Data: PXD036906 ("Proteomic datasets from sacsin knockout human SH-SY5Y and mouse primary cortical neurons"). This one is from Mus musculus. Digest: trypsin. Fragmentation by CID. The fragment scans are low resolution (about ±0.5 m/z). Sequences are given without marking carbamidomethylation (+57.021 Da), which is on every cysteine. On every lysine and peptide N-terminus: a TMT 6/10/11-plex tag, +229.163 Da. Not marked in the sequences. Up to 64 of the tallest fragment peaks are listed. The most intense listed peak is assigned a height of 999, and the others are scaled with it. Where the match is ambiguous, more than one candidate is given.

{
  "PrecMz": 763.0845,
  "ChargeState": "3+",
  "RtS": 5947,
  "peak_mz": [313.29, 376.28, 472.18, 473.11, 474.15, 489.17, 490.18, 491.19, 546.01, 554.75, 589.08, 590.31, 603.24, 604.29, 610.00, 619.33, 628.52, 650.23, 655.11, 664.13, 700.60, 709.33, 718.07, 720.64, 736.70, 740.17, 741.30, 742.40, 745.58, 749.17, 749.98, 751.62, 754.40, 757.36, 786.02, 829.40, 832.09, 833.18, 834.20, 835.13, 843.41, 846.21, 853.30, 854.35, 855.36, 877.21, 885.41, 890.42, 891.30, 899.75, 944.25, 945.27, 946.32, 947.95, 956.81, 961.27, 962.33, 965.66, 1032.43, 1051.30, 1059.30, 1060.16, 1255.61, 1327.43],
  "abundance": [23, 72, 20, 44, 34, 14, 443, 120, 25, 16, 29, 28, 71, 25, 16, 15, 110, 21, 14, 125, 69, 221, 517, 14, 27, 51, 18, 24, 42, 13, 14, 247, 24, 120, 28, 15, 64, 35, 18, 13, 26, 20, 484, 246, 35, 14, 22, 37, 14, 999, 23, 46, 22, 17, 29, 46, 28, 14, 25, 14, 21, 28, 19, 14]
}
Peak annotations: 376.28 -> y1 +K, 490.18 -> y2 +N, 603.24 -> y3 +I, 846.21 -> y5 +EN, 961.27 -> y6 +D, 1032.43 -> y7 +A, 718.07 -> y11²⁺, 740.17 -> b4, 853.30 -> b5 +I, 628.52 -> b9²⁺, 664.13 -> b10²⁺ +A, 786.02 -> b12²⁺ +DE, 899.75 -> b14²⁺ +NI, 473.11 -> y2-NH3, 944.25 -> y6-NH3, 890.42 -> b14-H2O²⁺, 709.33 -> y11-NH3²⁺ or y11-H2O²⁺, 757.36 -> parent-H2O³⁺, 491.19 -> y2 iso1, 604.29 -> y3 iso1, 741.30 -> b4 iso1, 854.35 -> b5 iso1, 962.33 -> y6 iso1
Candidate: YFSLIPTGFADENINK, almost certain
PTMs: only the fixed ones
Elemental formula: C101[13C]8H165N21[15N]2O30
Calculated mass: 2286.2302 Da
Precursor mass error: +0.7 ppm
Matched intensity: 76%
Backbone bonds with an ion: 9 of 15
Protein: Ethanolamine kinase 1 (Etnk1, Q9D4V0)
Position in protein: 170-185
Neutral mass: 2286.232 Da
Residues whose order the peaks leave open: Y1-L4, P6-F9